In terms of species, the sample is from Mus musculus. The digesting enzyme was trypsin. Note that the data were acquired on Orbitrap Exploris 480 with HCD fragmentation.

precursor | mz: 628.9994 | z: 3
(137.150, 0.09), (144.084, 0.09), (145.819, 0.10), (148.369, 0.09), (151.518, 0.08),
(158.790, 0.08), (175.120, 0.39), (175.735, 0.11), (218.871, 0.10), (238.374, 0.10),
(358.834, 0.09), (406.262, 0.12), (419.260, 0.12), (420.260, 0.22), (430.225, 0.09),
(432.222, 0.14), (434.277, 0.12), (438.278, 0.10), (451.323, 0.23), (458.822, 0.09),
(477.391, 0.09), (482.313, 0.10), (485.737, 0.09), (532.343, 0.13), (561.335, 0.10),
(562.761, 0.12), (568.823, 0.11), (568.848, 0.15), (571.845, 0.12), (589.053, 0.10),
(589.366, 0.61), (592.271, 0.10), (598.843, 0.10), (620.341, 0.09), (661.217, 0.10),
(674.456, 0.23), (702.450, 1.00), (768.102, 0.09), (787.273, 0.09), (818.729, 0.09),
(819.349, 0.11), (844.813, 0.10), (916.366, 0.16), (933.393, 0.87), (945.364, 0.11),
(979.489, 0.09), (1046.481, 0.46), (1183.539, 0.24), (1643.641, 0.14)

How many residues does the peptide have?
It has 13 residues.

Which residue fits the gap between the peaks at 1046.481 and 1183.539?
A difference of 137.058 is observed; it matches histidine (H), residue mass 137.059.

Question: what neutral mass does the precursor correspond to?
Result 1883.976 Da; calc: (m/z − 1.00728) × 3.

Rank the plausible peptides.
1) [+304.2071]-NLGLHINEEEQER | near certain, 99%

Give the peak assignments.
y1 (175.120), y3 (432.222), y6 (819.349), y7 (933.393), y8 (1046.481), y9 (1183.539), y9(2+) (592.271), b1 (419.260), b2 (532.343), b3 (589.366), b4 (702.450), b5(2+) (420.260), y7-17 (916.366), a4 (674.456)